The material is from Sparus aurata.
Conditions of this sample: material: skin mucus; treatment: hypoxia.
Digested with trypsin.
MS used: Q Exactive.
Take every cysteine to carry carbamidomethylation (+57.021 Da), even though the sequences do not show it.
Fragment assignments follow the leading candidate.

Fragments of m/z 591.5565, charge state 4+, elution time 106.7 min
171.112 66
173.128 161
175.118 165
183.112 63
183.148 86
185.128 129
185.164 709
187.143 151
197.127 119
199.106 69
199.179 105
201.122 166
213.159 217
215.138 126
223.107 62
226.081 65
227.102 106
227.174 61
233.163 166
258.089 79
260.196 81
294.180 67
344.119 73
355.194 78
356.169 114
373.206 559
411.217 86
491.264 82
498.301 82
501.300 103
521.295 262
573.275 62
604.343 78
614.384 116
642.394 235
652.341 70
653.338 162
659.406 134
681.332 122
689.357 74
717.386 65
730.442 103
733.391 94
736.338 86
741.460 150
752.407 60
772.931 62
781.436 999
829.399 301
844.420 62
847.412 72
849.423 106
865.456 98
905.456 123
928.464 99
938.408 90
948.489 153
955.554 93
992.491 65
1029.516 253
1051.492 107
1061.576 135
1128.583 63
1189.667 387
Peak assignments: 185.13: b2, 260.20: y2, 498.30: y4, 829.40: y7, 865.46: b8, 928.46: y8, 1029.52: y9, 1128.58: y10
Assignment: ALAFHPVEPCLVTVSEDHTLK, probability 0.90
PTMs: only the fixed ones | Molecular formula: C106H167N27O32S | Precursor error: -0.9 ppm | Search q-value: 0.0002 | Precursor neutral mass: 2362.197 Da | Order taken from the database: A1-L2, A3-E8, P9-L11, S15-D17, H18-T19, L20-K21
Probably co-isolated: IVPFRGDYLVLKPEK/3 at m/z 592.01, with 213.16: b2, 373.21: y3, 501.30: y4, 614.38: y5, 948.49: b8, 1061.58: b9